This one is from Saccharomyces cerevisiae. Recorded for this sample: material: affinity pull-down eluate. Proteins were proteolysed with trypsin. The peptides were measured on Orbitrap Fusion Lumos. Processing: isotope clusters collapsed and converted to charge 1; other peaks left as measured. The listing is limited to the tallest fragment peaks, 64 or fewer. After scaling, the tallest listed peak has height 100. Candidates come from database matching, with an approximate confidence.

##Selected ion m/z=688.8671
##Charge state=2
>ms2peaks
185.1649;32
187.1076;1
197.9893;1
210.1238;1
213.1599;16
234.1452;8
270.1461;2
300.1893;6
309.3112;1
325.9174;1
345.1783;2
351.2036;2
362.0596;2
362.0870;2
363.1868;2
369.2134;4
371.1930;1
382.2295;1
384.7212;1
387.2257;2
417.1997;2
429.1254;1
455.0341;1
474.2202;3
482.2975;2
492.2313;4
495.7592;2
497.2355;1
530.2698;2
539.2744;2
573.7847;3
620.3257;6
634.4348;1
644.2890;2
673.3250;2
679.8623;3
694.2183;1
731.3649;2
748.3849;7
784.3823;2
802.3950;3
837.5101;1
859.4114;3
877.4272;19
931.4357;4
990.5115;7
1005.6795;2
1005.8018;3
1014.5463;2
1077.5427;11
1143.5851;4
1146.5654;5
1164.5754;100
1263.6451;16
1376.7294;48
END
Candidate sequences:
  IVSSIEQKEESK [secure]
Elemental formula: C58H101N15O23
Error: +0.1 ppm
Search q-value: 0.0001
Measured neutral mass: 1375.720 Da
Order taken from the database: S11-K12
Identified fragments: a2 = 185.1649; int(VS) = 187.1076; b2 = 213.1599; y2 = 234.1452; b3 = 300.1893; y3-H2O = 345.1783; y3 = 363.1868; b4-H2O = 369.2134; int(IEQ) = 371.1930; b4 = 387.2257; int(SSIE) = 417.1997; y4-H2O = 474.2202; b5-H2O = 482.2975; y4 = 492.2313; y8^2+ = 495.7592; y9-H2O^2+ = 530.2698; y9^2+ = 539.2744; y10-H2O^2+ = 573.7847; y5 = 620.3257; precursor-H2O^2+ = 679.8623; y6-NH3 = 731.3649; y6 = 748.3849; y7-H2O = 859.4114; y7 = 877.4272; y8 = 990.5115; b9 = 1014.5463; y9 = 1077.5427; b10 = 1143.5851; y10-H2O = 1146.5654; y10 = 1164.5754; y11 = 1263.6451; precursor = 1376.7294